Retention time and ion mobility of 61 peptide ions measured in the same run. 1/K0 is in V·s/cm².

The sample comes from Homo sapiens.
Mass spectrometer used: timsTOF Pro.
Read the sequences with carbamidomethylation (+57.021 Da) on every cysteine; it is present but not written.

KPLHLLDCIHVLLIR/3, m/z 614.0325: 74.1 min, 1/K0 0.899
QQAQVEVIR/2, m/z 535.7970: 29.8 min, 1/K0 0.882
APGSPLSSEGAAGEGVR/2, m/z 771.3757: 36.6 min, 1/K0 1.002
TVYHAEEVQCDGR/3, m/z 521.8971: 23.3 min, 1/K0 0.806
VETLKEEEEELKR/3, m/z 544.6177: 33.4 min, 1/K0 0.840
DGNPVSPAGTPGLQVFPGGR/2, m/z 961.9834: 67.6 min, 1/K0 1.137
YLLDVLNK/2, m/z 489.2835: 64.3 min, 1/K0 0.861
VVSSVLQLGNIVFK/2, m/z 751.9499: 89.4 min, 1/K0 1.099
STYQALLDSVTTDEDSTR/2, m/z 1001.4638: 68.8 min, 1/K0 1.149
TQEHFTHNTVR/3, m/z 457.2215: 9.7 min, 1/K0 0.796
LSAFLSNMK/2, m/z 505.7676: 50.5 min, 1/K0 0.857
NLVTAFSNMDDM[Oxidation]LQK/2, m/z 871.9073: 72.5 min, 1/K0 1.096
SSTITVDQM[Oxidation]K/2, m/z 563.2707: 22.0 min, 1/K0 0.870
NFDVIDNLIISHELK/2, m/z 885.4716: 86.2 min, 1/K0 1.164
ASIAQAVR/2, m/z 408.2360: 23.4 min, 1/K0 0.774
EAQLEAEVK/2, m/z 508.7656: 28.8 min, 1/K0 0.883
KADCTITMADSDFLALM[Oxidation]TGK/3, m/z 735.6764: 69.7 min, 1/K0 0.998
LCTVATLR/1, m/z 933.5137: 35.3 min, 1/K0 1.102
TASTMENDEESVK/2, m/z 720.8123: 23.7 min, 1/K0 0.957
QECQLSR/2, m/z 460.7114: 7.5 min, 1/K0 0.810
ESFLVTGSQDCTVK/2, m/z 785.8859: 47.1 min, 1/K0 1.032
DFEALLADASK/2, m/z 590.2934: 73.2 min, 1/K0 0.910
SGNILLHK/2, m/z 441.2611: 20.5 min, 1/K0 0.795
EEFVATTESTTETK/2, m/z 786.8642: 35.4 min, 1/K0 1.022
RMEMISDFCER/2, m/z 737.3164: 45.7 min, 1/K0 1.017
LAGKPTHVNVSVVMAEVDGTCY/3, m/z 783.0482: 66.2 min, 1/K0 0.931
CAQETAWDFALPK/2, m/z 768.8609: 70.5 min, 1/K0 1.030
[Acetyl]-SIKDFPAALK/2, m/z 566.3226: 45.9 min, 1/K0 0.931
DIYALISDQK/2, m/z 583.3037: 65.4 min, 1/K0 0.922
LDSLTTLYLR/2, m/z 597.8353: 67.1 min, 1/K0 0.922
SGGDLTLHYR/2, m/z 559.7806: 31.2 min, 1/K0 0.902
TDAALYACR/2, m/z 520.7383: 28.7 min, 1/K0 0.860
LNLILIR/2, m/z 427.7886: 67.7 min, 1/K0 0.795
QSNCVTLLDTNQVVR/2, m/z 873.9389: 56.0 min, 1/K0 1.081
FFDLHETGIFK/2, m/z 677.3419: 69.6 min, 1/K0 0.993
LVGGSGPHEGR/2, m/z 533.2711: 11.4 min, 1/K0 0.872
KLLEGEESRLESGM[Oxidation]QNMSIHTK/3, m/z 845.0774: 46.6 min, 1/K0 1.085
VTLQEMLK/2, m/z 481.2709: 55.0 min, 1/K0 0.859
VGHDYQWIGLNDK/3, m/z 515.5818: 48.7 min, 1/K0 0.785
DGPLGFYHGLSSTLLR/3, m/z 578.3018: 80.1 min, 1/K0 0.871
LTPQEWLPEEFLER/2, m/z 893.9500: 91.0 min, 1/K0 1.109
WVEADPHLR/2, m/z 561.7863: 35.5 min, 1/K0 0.918
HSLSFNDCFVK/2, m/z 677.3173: 46.4 min, 1/K0 0.997
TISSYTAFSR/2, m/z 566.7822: 41.0 min, 1/K0 0.883
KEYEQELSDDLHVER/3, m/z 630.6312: 43.2 min, 1/K0 0.903
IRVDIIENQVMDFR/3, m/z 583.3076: 74.6 min, 1/K0 0.851
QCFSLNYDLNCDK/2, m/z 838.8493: 57.5 min, 1/K0 1.070
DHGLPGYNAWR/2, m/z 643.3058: 45.2 min, 1/K0 0.928
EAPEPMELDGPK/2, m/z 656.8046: 43.3 min, 1/K0 0.947
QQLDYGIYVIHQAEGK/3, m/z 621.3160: 60.0 min, 1/K0 0.940
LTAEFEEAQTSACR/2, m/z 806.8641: 40.6 min, 1/K0 1.020
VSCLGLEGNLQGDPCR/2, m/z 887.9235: 51.6 min, 1/K0 1.102
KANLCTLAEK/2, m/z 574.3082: 23.1 min, 1/K0 0.888
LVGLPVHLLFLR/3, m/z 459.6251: 91.1 min, 1/K0 0.816
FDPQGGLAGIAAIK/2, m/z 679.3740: 68.7 min, 1/K0 0.964
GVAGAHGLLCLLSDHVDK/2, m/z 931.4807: 63.8 min, 1/K0 1.180
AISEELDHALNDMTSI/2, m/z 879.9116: 86.0 min, 1/K0 1.097
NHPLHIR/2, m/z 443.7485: 0.3 min, 1/K0 0.792
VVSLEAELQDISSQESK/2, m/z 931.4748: 75.1 min, 1/K0 1.129
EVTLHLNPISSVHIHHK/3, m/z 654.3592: 41.3 min, 1/K0 0.895
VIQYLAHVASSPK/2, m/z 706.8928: 41.8 min, 1/K0 1.063